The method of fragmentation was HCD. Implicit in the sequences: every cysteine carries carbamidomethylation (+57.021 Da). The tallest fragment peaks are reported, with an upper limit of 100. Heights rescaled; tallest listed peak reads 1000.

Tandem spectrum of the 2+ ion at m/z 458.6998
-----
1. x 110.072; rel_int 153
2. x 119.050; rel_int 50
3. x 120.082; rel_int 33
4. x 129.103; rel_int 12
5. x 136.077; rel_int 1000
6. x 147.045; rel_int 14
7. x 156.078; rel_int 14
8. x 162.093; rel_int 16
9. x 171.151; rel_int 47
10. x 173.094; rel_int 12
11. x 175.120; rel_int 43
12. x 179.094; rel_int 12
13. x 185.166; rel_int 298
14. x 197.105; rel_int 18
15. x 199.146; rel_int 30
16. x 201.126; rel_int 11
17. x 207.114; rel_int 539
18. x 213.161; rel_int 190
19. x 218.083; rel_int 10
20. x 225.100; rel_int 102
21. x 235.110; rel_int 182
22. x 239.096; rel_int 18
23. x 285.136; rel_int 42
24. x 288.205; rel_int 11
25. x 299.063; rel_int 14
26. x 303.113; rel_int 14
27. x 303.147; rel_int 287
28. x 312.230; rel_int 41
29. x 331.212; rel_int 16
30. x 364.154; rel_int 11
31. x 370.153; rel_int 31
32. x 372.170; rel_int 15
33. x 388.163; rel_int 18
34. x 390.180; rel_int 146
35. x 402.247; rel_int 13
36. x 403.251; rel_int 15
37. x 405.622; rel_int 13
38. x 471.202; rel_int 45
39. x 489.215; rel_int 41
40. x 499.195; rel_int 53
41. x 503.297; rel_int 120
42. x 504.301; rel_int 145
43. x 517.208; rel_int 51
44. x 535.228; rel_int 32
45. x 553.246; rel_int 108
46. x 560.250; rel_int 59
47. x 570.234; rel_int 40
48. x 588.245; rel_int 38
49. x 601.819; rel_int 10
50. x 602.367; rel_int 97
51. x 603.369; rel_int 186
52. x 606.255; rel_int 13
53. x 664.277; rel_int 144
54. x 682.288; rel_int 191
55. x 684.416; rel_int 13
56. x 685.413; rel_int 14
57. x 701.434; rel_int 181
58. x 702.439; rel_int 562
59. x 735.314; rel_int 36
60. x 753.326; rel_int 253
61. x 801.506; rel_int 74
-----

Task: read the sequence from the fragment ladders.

Precursor record: m/z 458.6998 | charge 2+ | neutral mass 915.385 Da.

y ladder as read from the C-terminus, with water plus a proton (19.018) as the base:
y2 303.147: +284.129 = perhaps F + H (order unknown)
y3 390.180: +87.033 = S
y4 553.246: +163.066 = Y
y5 682.288: +129.042 = E
y6 753.326: +71.038 = A
Delta (MH+ - last y): 163.07 = Y

Here is the b series, read from the N-terminus and starting from a proton (1.007):
b2 235.110: +234.103 = perhaps A + Y, or F + S, or H + P (order unknown)
b3 364.154: +129.044 = E

Reading, N- to C-terminus: YAEYS[284.129] (unresolved stretches are given as masses).

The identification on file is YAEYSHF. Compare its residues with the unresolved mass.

284.129 = HF (calculated 284.127)
Its calculated mass is 915.376 Da, and the precursor gives 915.385.

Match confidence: 0.99
Assigned peaks: 136.077 is immonium Y; 207.114 is a2; 303.147 is y2; 753.326 is y6; 682.288 is y5; 235.110 is b2; 110.072 is immonium H; 390.180 is y3; 664.277 is y5-H2O; 553.246 is y4; 225.100 is SH internal; 517.208 is EYSH internal; 285.136 is y2-H2O; 735.314 is y6-H2O; 120.082 is immonium F; 370.153 is YSH-H2O internal; 197.105 is SH-CO internal; 388.163 is YSH internal; 372.170 is y3-H2O; 364.154 is b3